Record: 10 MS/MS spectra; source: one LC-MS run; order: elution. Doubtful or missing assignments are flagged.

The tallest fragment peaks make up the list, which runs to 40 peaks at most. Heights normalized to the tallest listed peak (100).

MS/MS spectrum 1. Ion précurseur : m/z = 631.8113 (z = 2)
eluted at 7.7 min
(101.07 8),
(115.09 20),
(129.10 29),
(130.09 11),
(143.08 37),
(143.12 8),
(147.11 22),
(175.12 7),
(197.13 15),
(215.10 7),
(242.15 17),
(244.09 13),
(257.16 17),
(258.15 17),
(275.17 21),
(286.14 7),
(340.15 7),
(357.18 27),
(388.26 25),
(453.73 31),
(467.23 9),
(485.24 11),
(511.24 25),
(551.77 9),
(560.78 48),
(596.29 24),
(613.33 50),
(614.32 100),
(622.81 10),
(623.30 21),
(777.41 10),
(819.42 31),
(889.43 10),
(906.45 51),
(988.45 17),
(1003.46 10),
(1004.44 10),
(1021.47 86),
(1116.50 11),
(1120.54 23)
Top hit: AAVDSGW[+15.9949]REQK
Match confidence: medium
Fragment ions: 101.07 immonium Q | 115.09 a2 | 129.10 y1-H2O | 130.09 y1-NH3 | 143.08 b2 | 147.11 y1 | 215.10 int VD | 242.15 b3 | 257.16 y2-H2O | 258.15 y2-NH3 | 275.17 y2 | 286.14 int AVD | 357.18 b4 | 453.73 y7++ | 511.24 y8++ | 551.77 y9-H2O++ | 560.78 y9++ | 596.29 y10++ | 622.81 prec-H2O++ | 623.30 prec-NH3++ | 819.42 y6 | 889.43 y7-NH3 | 906.45 y7 | 988.45 b9 | 1003.46 y8-H2O | 1004.44 y8-NH3 | 1021.47 y8 | 1116.50 b10 | 1120.54 y9

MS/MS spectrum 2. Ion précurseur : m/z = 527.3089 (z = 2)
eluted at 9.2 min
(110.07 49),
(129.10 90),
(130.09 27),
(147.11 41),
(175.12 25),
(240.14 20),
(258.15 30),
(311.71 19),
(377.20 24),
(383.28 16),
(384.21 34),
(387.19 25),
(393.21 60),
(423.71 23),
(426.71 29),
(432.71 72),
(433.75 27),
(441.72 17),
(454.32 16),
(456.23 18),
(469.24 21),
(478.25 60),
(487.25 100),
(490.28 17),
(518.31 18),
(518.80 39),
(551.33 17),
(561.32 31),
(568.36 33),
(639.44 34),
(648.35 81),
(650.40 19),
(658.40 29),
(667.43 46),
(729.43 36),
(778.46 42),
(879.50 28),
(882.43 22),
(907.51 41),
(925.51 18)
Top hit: RLLANVQ[-17.0265]EK
Match confidence: medium
Fragment ions: 129.10 y1-H2O | 130.09 y1-NH3 | 147.11 y1 | 258.15 y2-H2O | 383.28 b3 | 384.21 y7-NH3++ | 387.19 y3 | 454.32 b4 | 518.80 prec-NH3++ | 551.33 b5-NH3 | 568.36 b5 | 639.44 a6 | 650.40 b6-NH3 | 667.43 b6 | 778.46 b7 | 879.50 y8-H2O | 907.51 b8

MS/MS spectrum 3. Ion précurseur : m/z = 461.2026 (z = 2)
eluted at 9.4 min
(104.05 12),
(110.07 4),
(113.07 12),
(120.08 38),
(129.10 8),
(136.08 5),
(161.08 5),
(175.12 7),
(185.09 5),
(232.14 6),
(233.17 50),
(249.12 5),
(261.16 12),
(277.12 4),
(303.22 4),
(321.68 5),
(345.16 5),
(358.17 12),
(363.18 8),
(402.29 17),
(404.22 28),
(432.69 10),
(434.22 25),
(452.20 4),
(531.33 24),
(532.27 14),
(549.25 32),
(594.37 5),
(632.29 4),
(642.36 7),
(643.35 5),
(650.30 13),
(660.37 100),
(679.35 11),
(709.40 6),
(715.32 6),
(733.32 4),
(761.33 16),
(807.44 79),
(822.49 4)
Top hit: GMT[-18.0106]TDAMGR
Match confidence: fairly high
Other contenders: GMTT[-18.0106]DAMGR [very low]
The peaks do not settle the modification site.
Molecular formula: C35H60N12O13S2 | From protein: Serine hydroxymethyltransferase (glyA, A0A8S0W6D0)
Fragment ions, assuming the first: 104.05 immonium M | 161.08 a2 | 175.12 y1 | 232.14 y2 | 358.17 y7-H2O++ | 363.18 y3 | 432.69 y8++ | 434.22 y4 | 452.20 prec-H2O++ | 549.25 y5 | 632.29 y6-H2O | 650.30 y6 | 715.32 y7-H2O

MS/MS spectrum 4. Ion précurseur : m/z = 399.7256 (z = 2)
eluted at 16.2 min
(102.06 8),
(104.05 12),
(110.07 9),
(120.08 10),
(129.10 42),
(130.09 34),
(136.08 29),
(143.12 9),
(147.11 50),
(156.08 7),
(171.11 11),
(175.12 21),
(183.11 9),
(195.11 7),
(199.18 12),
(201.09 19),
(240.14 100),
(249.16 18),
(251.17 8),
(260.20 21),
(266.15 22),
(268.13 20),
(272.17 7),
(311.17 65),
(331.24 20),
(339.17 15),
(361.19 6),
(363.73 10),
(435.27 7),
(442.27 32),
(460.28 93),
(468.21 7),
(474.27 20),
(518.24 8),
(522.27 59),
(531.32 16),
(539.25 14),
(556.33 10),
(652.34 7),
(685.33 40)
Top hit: GD[-18.0106]LAEALK
Match confidence: fairly high
Molecular formula: C35H59N9O12
Fragment ions: 102.06 immonium E | 129.10 y1-H2O | 130.09 y1-NH3 | 147.11 y1 | 201.09 int AE | 240.14 a3 | 260.20 y2 | 268.13 b3 | 311.17 a4 | 331.24 y3 | 339.17 b4 | 442.27 y4-H2O | 460.28 y4 | 468.21 b5 | 531.32 y5 | 539.25 b6 | 652.34 b7

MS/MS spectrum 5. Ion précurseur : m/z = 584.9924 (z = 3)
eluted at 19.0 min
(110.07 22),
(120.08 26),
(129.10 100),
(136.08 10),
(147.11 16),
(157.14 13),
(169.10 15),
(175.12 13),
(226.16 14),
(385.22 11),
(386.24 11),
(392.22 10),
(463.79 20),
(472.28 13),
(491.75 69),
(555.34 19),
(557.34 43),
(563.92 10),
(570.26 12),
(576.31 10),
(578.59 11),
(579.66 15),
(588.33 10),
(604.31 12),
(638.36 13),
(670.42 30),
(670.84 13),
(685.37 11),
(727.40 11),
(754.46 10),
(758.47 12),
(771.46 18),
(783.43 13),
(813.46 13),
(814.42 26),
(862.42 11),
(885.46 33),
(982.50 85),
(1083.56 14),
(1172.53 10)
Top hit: KSDLILTPAEVERD[-18.0106]GK
Match confidence: very low
Other contenders: KSDLILTPAE[-18.0106]VERDGK [very low]; KSDLILTPAEVE[-18.0106]RDGK [very low]
The peaks do not settle the modification site.
Fragment ions, assuming the first: 129.10 y1-H2O | 147.11 y1 | 169.10 int PA | 385.22 int VER | 386.24 b7++ | 491.75 y9++ | 557.34 b5 | 670.42 b6 | 685.37 y6 | 754.46 b7-NH3 | 771.46 b7 | 814.42 y7 | 885.46 y8 | 982.50 y9 | 1083.56 y10

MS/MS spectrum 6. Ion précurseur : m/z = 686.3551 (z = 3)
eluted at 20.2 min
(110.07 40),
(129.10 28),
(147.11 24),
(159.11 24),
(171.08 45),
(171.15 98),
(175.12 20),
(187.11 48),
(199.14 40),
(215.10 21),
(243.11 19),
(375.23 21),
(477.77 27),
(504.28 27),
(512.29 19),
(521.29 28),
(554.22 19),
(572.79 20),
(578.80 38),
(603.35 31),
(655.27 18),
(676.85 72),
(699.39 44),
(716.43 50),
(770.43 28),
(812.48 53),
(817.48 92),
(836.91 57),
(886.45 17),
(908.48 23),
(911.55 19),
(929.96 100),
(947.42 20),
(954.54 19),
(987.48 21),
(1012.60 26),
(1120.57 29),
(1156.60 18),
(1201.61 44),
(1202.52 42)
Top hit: no peptide assigned

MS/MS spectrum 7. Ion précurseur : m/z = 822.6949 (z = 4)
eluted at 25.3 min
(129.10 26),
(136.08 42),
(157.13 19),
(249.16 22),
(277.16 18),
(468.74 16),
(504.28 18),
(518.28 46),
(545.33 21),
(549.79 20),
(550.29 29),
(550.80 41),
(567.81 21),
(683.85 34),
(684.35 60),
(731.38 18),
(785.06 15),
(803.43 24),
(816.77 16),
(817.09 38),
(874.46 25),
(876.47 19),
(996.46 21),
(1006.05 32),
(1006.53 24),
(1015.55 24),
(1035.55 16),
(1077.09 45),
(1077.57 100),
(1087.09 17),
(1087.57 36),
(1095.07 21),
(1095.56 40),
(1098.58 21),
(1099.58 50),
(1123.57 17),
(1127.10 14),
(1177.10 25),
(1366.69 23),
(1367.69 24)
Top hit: ALKM[+15.9949]HGGGPAVVPGRPIPEEYVNENLGLVEK picked at isotope +1
Match confidence: low
Other contenders: ALKMH[+15.9949]GGGPAVVPGRPIPEEYVNENLGLVEK picked at isotope +1 [very low]
The peaks do not settle the modification site.
Fragment ions, assuming the first: 129.10 y1-H2O | 136.08 immonium Y | 157.13 a2 | 468.74 b10++ | 518.28 b11++ | 545.33 y5 | 567.81 b12++ | 1015.55 y9 | 1035.55 b11 | 1077.09 y19++ | 1087.09 b21++

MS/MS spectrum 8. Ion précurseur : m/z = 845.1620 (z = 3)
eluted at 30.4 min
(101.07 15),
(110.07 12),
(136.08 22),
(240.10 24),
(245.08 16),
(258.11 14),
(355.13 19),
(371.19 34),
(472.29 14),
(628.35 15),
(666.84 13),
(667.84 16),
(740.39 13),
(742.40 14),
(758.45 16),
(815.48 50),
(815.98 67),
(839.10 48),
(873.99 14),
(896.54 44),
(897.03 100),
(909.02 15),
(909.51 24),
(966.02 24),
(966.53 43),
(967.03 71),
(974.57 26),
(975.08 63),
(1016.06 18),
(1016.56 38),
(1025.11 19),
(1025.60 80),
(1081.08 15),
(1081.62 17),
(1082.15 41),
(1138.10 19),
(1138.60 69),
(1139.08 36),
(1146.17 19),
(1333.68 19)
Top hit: IEQLTGVPVTLVAVGPGREQ[+0.9840]TIVR
Match confidence: low
Fragment ions: 101.07 immonium Q | 371.19 b3 | 897.03 y17++ | 975.08 y19++ | 1025.60 y20++ | 1082.15 y21++ | 1146.17 y22++

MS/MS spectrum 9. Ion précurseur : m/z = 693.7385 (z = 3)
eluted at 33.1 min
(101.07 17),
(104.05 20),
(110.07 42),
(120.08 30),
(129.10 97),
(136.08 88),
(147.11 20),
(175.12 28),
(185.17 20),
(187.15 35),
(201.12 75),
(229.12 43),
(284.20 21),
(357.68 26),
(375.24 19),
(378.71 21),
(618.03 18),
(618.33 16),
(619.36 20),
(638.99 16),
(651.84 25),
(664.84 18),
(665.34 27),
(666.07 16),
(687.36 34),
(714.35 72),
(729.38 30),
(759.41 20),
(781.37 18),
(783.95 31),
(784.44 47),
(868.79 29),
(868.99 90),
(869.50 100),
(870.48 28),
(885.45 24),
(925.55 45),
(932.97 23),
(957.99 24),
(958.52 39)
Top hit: DLIGLILQKKELPESPER picked at isotope +1
Match confidence: medium
Fragment ions: 101.07 immonium Q | 175.12 y1 | 201.12 a2 | 229.12 b2 | 284.20 int LIG | 357.68 y6++ | 714.35 y6 | 783.95 y13++ | 925.55 y16++

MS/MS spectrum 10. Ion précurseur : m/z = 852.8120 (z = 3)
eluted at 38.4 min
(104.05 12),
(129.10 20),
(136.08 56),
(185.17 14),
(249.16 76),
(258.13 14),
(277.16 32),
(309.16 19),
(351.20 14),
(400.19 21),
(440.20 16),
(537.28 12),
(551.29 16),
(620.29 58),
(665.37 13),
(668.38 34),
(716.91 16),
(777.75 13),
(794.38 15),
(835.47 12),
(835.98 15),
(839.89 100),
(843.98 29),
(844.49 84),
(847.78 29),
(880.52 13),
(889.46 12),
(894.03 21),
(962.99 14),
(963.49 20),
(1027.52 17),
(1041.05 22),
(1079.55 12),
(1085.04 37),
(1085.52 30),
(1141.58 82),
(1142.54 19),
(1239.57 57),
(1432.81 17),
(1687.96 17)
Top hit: no confident match

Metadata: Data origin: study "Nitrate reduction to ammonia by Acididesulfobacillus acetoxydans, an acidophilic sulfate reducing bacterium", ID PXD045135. Species of origin: Acididesulfobacillus acetoxydans. The sample: strain: DSM 29876; material: cells; medium: anoxic basal medium with glycerol and yeast extract; time: mid-exponential phase; treatment: nitrate as electron acceptor (20 mM nitrate). The digest was prepared with trypsin. Precursors were fragmented using HCD; instrument: Orbitrap Exploris 480.